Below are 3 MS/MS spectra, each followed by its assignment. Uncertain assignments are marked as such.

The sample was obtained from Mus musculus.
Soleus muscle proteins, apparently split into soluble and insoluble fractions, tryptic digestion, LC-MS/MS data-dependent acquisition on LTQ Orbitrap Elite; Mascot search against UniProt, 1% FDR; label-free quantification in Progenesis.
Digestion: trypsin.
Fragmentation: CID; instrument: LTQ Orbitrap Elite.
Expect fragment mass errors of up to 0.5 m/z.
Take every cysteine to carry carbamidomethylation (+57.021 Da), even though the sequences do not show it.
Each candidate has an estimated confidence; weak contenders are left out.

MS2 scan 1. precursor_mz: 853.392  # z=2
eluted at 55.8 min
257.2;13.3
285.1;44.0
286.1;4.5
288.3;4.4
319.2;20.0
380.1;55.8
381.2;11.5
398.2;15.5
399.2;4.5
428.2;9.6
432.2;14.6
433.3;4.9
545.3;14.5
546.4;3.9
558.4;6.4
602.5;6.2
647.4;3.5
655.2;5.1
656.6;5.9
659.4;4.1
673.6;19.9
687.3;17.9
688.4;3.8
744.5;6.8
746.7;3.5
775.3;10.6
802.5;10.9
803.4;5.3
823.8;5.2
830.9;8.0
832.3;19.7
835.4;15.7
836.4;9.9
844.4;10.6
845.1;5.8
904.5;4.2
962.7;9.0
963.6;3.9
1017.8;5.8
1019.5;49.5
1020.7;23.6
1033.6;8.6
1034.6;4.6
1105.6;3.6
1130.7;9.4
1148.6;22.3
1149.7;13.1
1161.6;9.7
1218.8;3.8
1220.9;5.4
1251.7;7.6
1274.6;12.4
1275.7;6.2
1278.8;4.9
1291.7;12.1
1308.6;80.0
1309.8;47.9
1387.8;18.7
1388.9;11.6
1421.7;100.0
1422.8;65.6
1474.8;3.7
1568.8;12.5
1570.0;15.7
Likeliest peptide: HFICEGCEQLLSGR
Confidence in the match: high, 99%
What each peak is:
- y(3), 319.2
- y(4), 432.2
- y(5), 545.3
- y(6), 673.6
- y(7), 802.5
- y(8), 962.7
- y(9), 1019.5
- y(10), 1148.6
- y(11), 1308.6
- y(12), 1421.7
- y(13), 1568.8
- b(2), 285.1
- b(3), 398.2
- b(4), 558.4
- b(5), 687.3
- b(6), 744.5
- b(7), 904.5
- b(8), 1033.6
- b(9), 1161.6
- b(10), 1274.6
- b(11), 1387.8
- b(12), 1474.8
- y(11)-NH3, 1291.7
- b(3)-H2O, 380.1
- a(2), 257.2
- a(5), 659.4
- parent-H2O^2, 844.4
- b(3)-H2O isotope, 381.2
- b(3) isotope, 399.2
- y(4) isotope, 433.3
- y(5) isotope, 546.4
- b(5) isotope, 688.4
- y(7) isotope, 803.4
- y(8) isotope, 963.6
- y(9) isotope, 1020.7
- b(8) isotope, 1034.6
- y(10) isotope, 1149.7
- b(10) isotope, 1275.7
- b(11) isotope, 1388.9
- y(12) isotope, 1422.8

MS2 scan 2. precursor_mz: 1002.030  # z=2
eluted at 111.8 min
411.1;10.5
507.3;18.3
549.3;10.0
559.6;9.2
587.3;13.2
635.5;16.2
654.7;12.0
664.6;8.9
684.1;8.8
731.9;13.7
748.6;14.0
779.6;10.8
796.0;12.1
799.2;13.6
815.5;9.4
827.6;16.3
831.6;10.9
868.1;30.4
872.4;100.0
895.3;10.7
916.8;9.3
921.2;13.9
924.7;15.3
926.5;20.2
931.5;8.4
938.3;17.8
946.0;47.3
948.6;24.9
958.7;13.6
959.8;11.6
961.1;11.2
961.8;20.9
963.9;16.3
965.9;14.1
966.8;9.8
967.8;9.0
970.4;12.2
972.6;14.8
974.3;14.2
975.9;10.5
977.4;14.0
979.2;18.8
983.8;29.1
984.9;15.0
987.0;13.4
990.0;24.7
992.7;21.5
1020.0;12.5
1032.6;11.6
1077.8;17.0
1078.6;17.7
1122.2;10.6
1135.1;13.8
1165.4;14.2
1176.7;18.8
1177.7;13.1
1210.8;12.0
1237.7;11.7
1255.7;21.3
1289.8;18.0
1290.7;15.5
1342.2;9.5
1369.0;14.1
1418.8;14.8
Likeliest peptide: IFPVEKLVEEAIQCAEK
Confidence in the match: high, 99%
What each peak is:
- y(4), 507.3
- y(5), 635.5
- y(6), 748.6
- y(8), 948.6
- y(9), 1077.8
- y(10), 1176.7
- y(11), 1289.8
- y(15)^2, 872.4
- b(7), 827.6
- b(8), 926.5
- b(11), 1255.7
- b(12), 1369.0
- y(8)-NH3, 931.5
- y(10) isotope, 1177.7
- y(11) isotope, 1290.7

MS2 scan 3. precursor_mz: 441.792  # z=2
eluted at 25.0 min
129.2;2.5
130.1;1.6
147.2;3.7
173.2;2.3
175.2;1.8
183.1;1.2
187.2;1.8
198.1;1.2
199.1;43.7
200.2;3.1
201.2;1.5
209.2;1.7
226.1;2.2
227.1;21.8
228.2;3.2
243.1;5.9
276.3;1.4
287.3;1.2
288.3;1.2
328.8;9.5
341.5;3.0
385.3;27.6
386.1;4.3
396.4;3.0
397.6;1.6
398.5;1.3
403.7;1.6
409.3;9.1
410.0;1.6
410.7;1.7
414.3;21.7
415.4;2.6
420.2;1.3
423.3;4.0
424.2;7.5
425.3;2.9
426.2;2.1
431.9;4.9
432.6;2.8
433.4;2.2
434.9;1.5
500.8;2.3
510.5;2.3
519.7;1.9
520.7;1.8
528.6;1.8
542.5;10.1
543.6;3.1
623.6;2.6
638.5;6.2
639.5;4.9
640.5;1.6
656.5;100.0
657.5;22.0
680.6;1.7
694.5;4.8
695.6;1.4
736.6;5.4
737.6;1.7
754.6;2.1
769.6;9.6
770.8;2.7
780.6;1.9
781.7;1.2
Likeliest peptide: LLNKPGLK
Confidence in the match: low, 45%
Could also be: ILNKPGLK [low, 45%]
I/L variants: identical fragment masses.
What each peak is, assuming the first:
- y(1), 147.2
- y(4), 414.3
- y(5), 542.5
- y(6), 656.5
- y(6)^2, 328.8
- y(7), 769.6
- y(7)^2, 385.3
- b(2), 227.1
- b(6), 623.6
- b(7), 736.6
- y(1)-H2O, 129.2
- y(6)-H2O, 638.5
- a(2), 199.1
- y(4) isotope, 415.4
- y(5) isotope, 543.6
- y(6) isotope, 657.5
- b(7) isotope, 737.6
- y(7) isotope, 770.8